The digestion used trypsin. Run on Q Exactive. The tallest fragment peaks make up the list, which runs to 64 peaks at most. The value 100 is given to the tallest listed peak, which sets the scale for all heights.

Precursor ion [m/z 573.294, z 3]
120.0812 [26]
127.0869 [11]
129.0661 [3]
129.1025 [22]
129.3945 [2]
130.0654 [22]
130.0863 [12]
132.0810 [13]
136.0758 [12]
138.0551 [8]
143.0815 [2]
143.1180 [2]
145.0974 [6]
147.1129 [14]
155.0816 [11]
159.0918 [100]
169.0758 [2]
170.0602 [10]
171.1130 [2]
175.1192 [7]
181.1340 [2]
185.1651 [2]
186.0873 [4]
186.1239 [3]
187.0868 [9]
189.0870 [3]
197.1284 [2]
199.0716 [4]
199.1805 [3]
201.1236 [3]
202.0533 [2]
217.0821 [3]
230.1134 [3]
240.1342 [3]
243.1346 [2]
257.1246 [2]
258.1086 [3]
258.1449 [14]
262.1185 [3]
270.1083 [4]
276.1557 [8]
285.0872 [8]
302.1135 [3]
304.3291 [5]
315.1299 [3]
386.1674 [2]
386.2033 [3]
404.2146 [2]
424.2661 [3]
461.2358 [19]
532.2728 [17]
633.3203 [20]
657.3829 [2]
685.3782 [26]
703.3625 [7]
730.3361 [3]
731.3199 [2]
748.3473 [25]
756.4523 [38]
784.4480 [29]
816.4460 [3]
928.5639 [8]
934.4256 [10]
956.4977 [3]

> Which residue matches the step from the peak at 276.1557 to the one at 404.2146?
Observed 128.0589, residue mass 128.0586, matched to glutamine (Q).

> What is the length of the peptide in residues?
Residue count: 15.

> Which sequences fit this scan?
GPIRFNVWDTAGQEK
Confidence: 99%

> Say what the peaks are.
147.1129,y1+
276.1557,y2+
404.2146,y3+
461.2358,y4+
532.2728,y5+
633.3203,y6+
748.3473,y7+
934.4256,y8+
155.0816,b2+
424.2661,b4+
685.3782,b6+
784.4480,b7+
129.1025,y1-H2O+
130.0863,y1-NH3+
258.1449,y2-H2O+
386.2033,y3-H2O+
730.3361,y7-H2O+
731.3199,y7-NH3+
127.0869,a2+
657.3829,a6+
756.4523,a7+
129.0661,int. AG
186.0873,int. GQ
189.0870,int. DT-CO
199.0716,int. DT-H2O
217.0821,int. DT
230.1134,int. TAG
257.1246,int. AGQ
258.1086,int. QE
262.1185,int. FN
302.1135,int. WD
315.1299,int. GQE
386.1674,int. AGQE
120.0812,immonium F
159.0918,immonium W

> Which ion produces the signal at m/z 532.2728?
m/z 532.2728 is assigned as y5+, that is, the last 5 residues (AGQEK), charge 1+.

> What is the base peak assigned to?
At m/z 159.0918 the ion is immonium W, which denotes the immonium ion of tryptophan.

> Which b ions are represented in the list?
b2, b4, b6 and b7.